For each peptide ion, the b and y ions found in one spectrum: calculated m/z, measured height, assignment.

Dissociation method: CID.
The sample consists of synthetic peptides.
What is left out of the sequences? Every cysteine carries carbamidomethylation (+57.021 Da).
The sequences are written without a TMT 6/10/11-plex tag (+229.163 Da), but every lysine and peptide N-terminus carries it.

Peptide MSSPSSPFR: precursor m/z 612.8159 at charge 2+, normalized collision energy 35
BEGIN PEAKS
175.119	0.050 y_1+
322.187	0.010 y_2+
361.211	0.330 b_1+
419.240	0.160 y_3+
448.243	0.260 b_2+
506.272	0.090 y_4+
535.275	0.470 b_3+
593.304	0.040 y_5+
632.328	0.020 b_4+
690.357	0.460 y_6+
719.360	0.310 b_5+
777.389	0.300 y_7+
806.392	1.000 b_6+
864.421	0.810 y_8+
903.444	0.010 b_7+
1050.513	0.350 b_8+
END PEAKS

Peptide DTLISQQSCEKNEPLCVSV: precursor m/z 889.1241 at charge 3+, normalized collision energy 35
BEGIN PEAKS
345.197	0.010 b_1+
464.217	0.010 y_4+
559.329	0.010 b_3+
672.413	0.040 b_4+
674.354	0.160 y_6+
759.445	0.020 b_5+
782.389	0.030 y_11++
803.397	0.020 y_7+
825.905	0.020 y_12++
874.966	0.090 b_11++
917.440	0.020 y_8+
931.988	0.110 b_12++
996.509	1.000 b_13++
997.480	0.190 y_15++
1015.562	0.010 b_7+
1045.035	0.010 b_14++
1101.578	0.170 b_15++
1102.594	0.050 b_8+
1181.593	0.120 b_16++
1231.127	0.070 b_17++
END PEAKS

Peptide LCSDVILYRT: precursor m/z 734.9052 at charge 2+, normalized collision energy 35
BEGIN PEAKS
276.167	0.020 y_2+
343.254	0.110 b_1+
439.230	0.040 y_3+
503.285	0.070 b_2+
552.314	0.070 y_4+
590.317	0.030 b_3+
665.398	0.060 y_5+
675.376	0.370 b_9++
705.344	1.000 b_4+
764.466	0.830 y_6+
804.412	0.310 b_5+
879.493	0.040 y_7+
917.496	0.440 b_6+
966.525	0.090 y_8+
1030.580	0.310 b_7+
1126.556	0.260 y_9+
1193.644	0.080 b_8+
END PEAKS

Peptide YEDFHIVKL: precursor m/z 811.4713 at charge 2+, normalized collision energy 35
BEGIN PEAKS
393.234	0.080 b_1+
461.219	0.020 b_5++
489.360	0.290 y_2+
522.276	0.160 b_2+
567.295	0.010 b_7++
588.428	0.410 y_3+
637.303	1.000 b_3+
701.512	0.260 y_4+
745.924	0.940 b_8++
784.371	0.210 b_4+
838.571	0.200 y_5+
921.430	0.360 b_5+
985.640	0.740 y_6+
1034.514	0.280 b_6+
1100.667	0.160 y_7+
1133.583	0.240 b_7+
1229.709	0.100 y_8+
END PEAKS

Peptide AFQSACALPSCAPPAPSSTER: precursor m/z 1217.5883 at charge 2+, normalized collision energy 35
BEGIN PEAKS
448.276	0.040 b_2+
576.334	0.080 b_3+
663.366	0.060 b_4+
676.326	0.170 y_6+
734.403	0.090 b_5+
735.356	0.020 y_14++
747.363	0.020 y_7+
844.416	0.070 y_8+
894.434	0.160 b_6+
941.469	0.670 y_9+
965.471	0.390 b_7+
1012.506	0.090 y_10+
1078.555	0.920 b_8+
1172.536	0.080 y_11+
1175.608	0.020 b_9+
1259.568	0.040 y_12+
1262.640	0.020 b_10+
1356.621	1.000 y_13+
1422.671	0.090 b_11+
1469.705	0.150 y_14+
1493.708	0.340 b_12+
1540.742	0.100 y_15+
1590.761	0.020 b_13+
1700.773	0.120 y_16+
1758.850	0.090 b_15+
1771.810	0.060 y_17+
1858.842	0.080 y_18+
1986.901	0.020 y_19+
END PEAKS

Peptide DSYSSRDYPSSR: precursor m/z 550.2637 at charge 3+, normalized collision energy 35
BEGIN PEAKS
175.119	0.090 y_1+
223.622	0.030 y_4++
262.151	0.060 y_2+
305.153	0.010 y_5++
345.197	0.180 b_1+
349.183	0.060 y_3+
362.667	0.100 y_6++
432.229	0.150 b_2+
440.717	0.040 y_7++
446.236	0.330 y_4+
463.232	0.220 b_6++
484.233	0.100 y_8++
520.746	1.000 b_7++
527.749	0.670 y_9++
595.292	0.170 b_3+
602.278	0.180 b_8++
609.299	0.550 y_5+
650.804	0.040 b_9++
652.797	0.520 y_11++
682.325	0.190 b_4+
694.320	0.260 b_10++
724.326	0.300 y_6+
737.836	0.430 b_11++
769.357	0.060 b_5+
925.458	0.030 b_6+
END PEAKS

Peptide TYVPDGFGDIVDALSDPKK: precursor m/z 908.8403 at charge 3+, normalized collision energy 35
BEGIN PEAKS
331.218	0.040 b_1+
376.276	0.060 y_1+
415.797	1.000 y_3++
473.310	0.050 y_4++
494.281	0.130 b_2+
516.826	0.040 y_5++
573.368	0.020 y_6++
593.350	0.370 b_3+
608.887	0.260 y_7++
666.400	0.060 y_8++
690.402	0.010 b_4+
715.935	0.070 y_9++
733.534	0.020 y_2+
772.477	0.130 y_10++
805.429	0.240 b_5+
830.586	0.420 y_3+
858.501	0.070 y_12++
862.451	0.030 b_6+
932.035	0.020 y_13++
945.613	0.050 y_4+
960.546	0.330 y_14++
1009.519	0.040 b_7+
1018.059	0.030 y_15++
1032.645	0.110 y_5+
1066.541	0.470 b_8+
1116.120	0.050 y_17++
1145.729	0.040 y_6+
1175.123	0.050 b_18++
1181.568	0.160 b_9+
1197.651	0.040 y_18++
1216.767	0.050 y_7+
1294.652	0.050 b_10+
1331.793	0.050 y_8+
1393.720	0.040 b_11+
1430.862	0.020 y_9+
1508.747	0.100 b_12+
1579.784	0.020 b_13+
1658.973	0.030 y_11+
1692.868	0.030 b_14+
1894.927	0.230 b_16+
END PEAKS

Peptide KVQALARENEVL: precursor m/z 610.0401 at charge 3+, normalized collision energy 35
BEGIN PEAKS
294.218	0.098 b_1++
343.752	0.146 b_2++
407.781	0.366 b_3++
415.722	0.024 y_7++
443.300	0.268 b_4++
499.842	0.146 b_5++
535.360	0.195 b_6++
587.428	0.049 b_1+
677.932	0.024 b_8++
734.954	0.073 b_9++
759.400	0.049 y_6+
799.475	1.000 b_10++
830.437	0.098 y_7+
849.009	0.439 b_11++
943.521	0.098 y_8+
1014.558	0.146 y_9+
1142.616	0.049 y_10+
1241.685	0.049 y_11+
END PEAKS

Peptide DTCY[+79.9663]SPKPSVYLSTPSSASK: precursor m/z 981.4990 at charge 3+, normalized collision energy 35
BEGIN PEAKS
345.197	0.090 b_1+
376.276	0.080 y_1+
403.234	0.010 y_6++
446.245	0.030 b_2+
463.308	0.090 y_2+
534.345	0.050 y_3+
606.275	0.030 b_3+
621.377	0.080 y_4+
635.348	0.020 y_10++
695.828	0.900 b_7++
708.409	0.050 y_5+
744.354	0.020 b_8++
776.925	0.060 y_13++
787.870	0.080 b_9++
805.462	1.000 y_6+
837.404	0.110 b_10++
849.305	0.090 b_4+
906.509	0.290 y_7+
918.936	0.430 b_11++
936.337	0.140 b_5+
955.554	0.350 y_14++
993.541	0.310 y_8+
1004.080	0.150 y_15++
1018.994	0.040 b_13++
1033.390	0.030 b_6+
1047.596	0.090 y_16++
1069.518	0.050 b_14++
1106.625	0.170 y_9+
1161.560	0.020 b_16++
1169.111	0.040 y_17++
1205.076	0.020 b_17++
1240.595	0.040 b_18++
1249.126	0.020 y_18++
1269.689	0.210 y_10+
1284.111	0.020 b_19++
1299.650	0.180 y_19++
1368.757	0.040 y_11+
1390.648	0.130 b_7+
1455.789	0.010 y_12+
1552.842	0.570 y_13+
END PEAKS

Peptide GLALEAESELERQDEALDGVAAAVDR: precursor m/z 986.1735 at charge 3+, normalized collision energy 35
BEGIN PEAKS
400.276	0.060 b_2+
460.251	0.010 y_4+
471.313	0.080 b_3+
493.767	0.010 y_10++
531.289	0.020 y_5+
584.397	0.090 b_4+
602.326	0.040 y_6+
701.394	0.020 y_7+
713.440	0.170 b_5+
758.416	1.000 y_8+
764.414	0.090 b_12++
784.477	0.090 b_6+
793.400	0.110 y_15++
828.444	0.070 b_13++
857.921	0.030 y_16++
873.442	0.070 y_9+
885.957	0.360 b_14++
913.519	0.170 b_7+
914.463	0.170 y_17++
950.479	0.260 b_15++
1000.551	0.030 b_8+
1022.501	0.180 y_19++
1042.539	0.120 b_17++
1057.564	0.130 y_11+
1087.022	0.030 y_20++
1100.053	0.820 b_18++
1122.541	0.170 y_21++
1128.563	0.110 b_19++
1129.594	0.120 b_9+
1178.098	0.130 b_20++
1186.606	0.360 y_12+
1187.062	0.130 y_22++
1213.616	0.100 b_21++
1242.678	0.050 b_10+
1243.604	0.050 y_23++
1249.135	0.070 b_22++
1279.122	0.110 y_24++
1284.653	0.100 b_23++
1301.633	0.050 y_13+
1334.187	0.030 b_24++
1335.664	0.040 y_25++
1371.720	0.100 b_11+
1391.701	0.500 b_25++
1429.692	0.030 y_14+
1527.822	0.010 b_12+
1770.907	0.020 b_14+
1970.987	0.010 b_16+
END PEAKS

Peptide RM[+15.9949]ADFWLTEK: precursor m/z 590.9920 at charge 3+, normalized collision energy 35
BEGIN PEAKS
360.229	0.889 y_4++
376.276	0.444 y_1+
433.723	0.111 b_5++
505.318	0.556 y_2+
526.803	0.556 y_6++
583.305	0.556 b_7++
606.366	1.000 y_3+
633.829	0.222 b_8++
698.350	0.222 b_9++
719.450	0.333 y_4+
1052.598	0.667 y_6+
END PEAKS